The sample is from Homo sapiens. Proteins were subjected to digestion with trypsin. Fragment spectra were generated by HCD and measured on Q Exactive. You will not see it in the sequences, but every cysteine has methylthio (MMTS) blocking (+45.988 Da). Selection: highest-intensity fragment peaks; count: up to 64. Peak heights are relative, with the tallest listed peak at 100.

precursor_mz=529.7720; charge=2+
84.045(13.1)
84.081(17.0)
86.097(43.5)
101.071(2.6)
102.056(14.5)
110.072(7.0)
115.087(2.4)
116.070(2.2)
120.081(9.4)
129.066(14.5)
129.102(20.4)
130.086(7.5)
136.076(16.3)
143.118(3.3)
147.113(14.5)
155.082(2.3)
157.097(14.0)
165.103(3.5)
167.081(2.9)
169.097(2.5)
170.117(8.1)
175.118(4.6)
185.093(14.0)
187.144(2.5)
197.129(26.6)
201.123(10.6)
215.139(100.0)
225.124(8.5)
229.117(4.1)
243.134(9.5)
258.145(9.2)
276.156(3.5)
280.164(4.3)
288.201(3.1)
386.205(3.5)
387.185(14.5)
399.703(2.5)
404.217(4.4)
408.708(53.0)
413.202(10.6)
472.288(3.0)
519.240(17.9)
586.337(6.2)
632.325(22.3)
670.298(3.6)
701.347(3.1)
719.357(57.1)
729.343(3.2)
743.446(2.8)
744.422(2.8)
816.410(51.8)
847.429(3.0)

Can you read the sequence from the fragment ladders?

In neutral form, the 2+ precursor at m/z 529.7720 has a mass of 1057.529 Da.

y series read C-terminus first; origin at water plus a proton (19.018):
y1 147.113: +128.095 = K
y2 276.156: +129.043 = E
y3 404.217: +128.061 = Q
y4 519.240: +115.023 = D
y5 632.325: +113.085 = L/I
y6 719.357: +87.032 = S
y7 816.410: +97.053 = P
Delta mass, final y ion to intact peptide (MH+): 242.13 = a gap, perhaps E + L/I, or K + N

What the steps support is [242.13]PSLDQEK; they leave the rest open. I and L are not distinguished.

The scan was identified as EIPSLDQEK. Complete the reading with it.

Gap 242.13 -> EI (242.127)
Its calculated mass is 1057.529 Da, and the precursor gives 1057.529.

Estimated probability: 99%
Ions assigned:
- 147.113: y1
- 276.156: y2
- 404.217: y3
- 519.240: y4
- 632.325: y5
- 719.357: y6
- 816.410: y7
- 408.708: y7(2+)
- 243.134: b2
- 129.102: y1-H2O
- 130.086: y1-NH3
- 258.145: y2-H2O
- 386.205: y3-H2O
- 387.185: y3-NH3
- 701.347: y6-H2O
- 399.703: y7-H2O(2+)
- 225.124: b2-H2O
- 102.056: a1
- 215.139: a2
- 157.097: int(PS-CO)
- 167.081: int(PS-H2O)
- 185.093: int(PS)
- 201.123: int(SL)
- 229.117: int(LD)
- 413.202: int(PSLD)
- 84.045: imm E-H2O
- 84.081: imm K-NH3
- 86.097: imm L/I
- 101.071: imm Q